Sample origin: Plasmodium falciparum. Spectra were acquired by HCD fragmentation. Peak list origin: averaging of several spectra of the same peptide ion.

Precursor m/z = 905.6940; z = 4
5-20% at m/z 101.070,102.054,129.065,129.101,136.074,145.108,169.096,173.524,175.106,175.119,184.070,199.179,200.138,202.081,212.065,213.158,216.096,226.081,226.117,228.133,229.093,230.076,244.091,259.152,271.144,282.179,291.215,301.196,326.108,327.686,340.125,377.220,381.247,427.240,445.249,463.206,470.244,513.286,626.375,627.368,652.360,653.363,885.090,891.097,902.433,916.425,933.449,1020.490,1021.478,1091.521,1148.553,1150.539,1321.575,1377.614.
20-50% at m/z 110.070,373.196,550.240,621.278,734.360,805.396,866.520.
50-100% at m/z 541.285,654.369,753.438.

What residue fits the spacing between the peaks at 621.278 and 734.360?
Spacing 113.082 -> leucine or isoleucine (L/I), residue mass 113.084.

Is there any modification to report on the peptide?
Modified: yes (an iTRAQ 4-plex tag on the N-terminus and carbamidomethylation on C30).

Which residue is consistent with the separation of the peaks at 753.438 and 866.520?
Measured gap 113.082 versus residue mass 113.084: a match to leucine or isoleucine (L/I).

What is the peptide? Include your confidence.
(+144.10)-NNPAIVIIGNNGQIHYDHQNDGASQALASC(+57.02)QR
Assignment confidence: almost certain

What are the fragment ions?
101.070 -> imm(Q), 110.070 -> imm(H), 129.065 -> internal-GA, 136.074 -> imm(Y), 145.108 -> tag ion, 169.096 -> internal-PA, 175.119 -> y1, 202.081 -> internal-ND-CO, 213.158 -> internal-IV, 216.096 -> internal-SQ, 229.093 -> internal-NN, 230.076 -> internal-ND, 244.091 -> internal-DGA, 259.152 -> b1, 282.179 -> internal-PAI, 373.196 -> b2, 381.247 -> internal-PAIV, 463.206 -> y3, 470.244 -> b3, 513.286 -> a4, 541.285 -> b4, 550.240 -> y4, 621.278 -> y5, 626.375 -> a5, 627.368 -> a5 isotope, 654.369 -> b5, 734.360 -> y6, 753.438 -> b6, 805.396 -> y7, 866.520 -> b7, 916.425 -> y8-NH3, 933.449 -> y8, 1020.490 -> y9, 1021.478 -> y9 isotope, 1091.521 -> y10, 1148.553 -> y11, 1377.614 -> y13

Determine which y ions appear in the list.
y1, y3, y4, y5, y6, y7, y8, y9, y10, y11 and y13.

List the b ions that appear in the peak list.
b1, b2, b3, b4, b5, b6 and b7.

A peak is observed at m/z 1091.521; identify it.
That peak, m/z 1091.521, is y10: the last 10 residues (ASQALASCQR), charge 1+.